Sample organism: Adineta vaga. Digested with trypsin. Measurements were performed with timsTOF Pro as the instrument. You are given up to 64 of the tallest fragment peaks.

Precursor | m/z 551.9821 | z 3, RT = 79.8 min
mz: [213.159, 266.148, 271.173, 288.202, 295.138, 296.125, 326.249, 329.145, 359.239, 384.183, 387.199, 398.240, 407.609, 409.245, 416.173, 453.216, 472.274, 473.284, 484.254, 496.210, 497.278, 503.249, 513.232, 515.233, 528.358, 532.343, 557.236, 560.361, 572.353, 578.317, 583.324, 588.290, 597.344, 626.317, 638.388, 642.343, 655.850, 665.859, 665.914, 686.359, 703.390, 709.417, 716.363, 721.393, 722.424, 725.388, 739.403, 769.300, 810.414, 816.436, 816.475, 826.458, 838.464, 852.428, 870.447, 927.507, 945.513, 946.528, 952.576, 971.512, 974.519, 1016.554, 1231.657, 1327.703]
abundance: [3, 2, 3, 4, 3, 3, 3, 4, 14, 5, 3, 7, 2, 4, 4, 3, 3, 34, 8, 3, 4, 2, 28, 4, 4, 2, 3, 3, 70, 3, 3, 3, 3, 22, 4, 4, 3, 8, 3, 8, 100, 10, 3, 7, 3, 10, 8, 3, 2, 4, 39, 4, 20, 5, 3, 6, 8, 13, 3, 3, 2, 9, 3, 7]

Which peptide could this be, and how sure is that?
IVLPSQAEIMVNALR 99%

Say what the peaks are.
mz,ion
213.16,b2
271.17,y2-NH3
288.20,y2
329.15,int QAE
359.24,y3
398.24,int VNAL
416.17,int SQAE
473.28,y4
513.23,int PSQAE
572.35,y5
626.32,int PSQAEI
638.39,b6
655.85,y12-H2O²⁺
686.36,y6-NH3
703.39,y6
709.42,b7
721.39,y13²⁺
816.48,y7
838.46,b8
927.51,y8-H2O
945.51,y8
1016.55,y9
1231.66,y11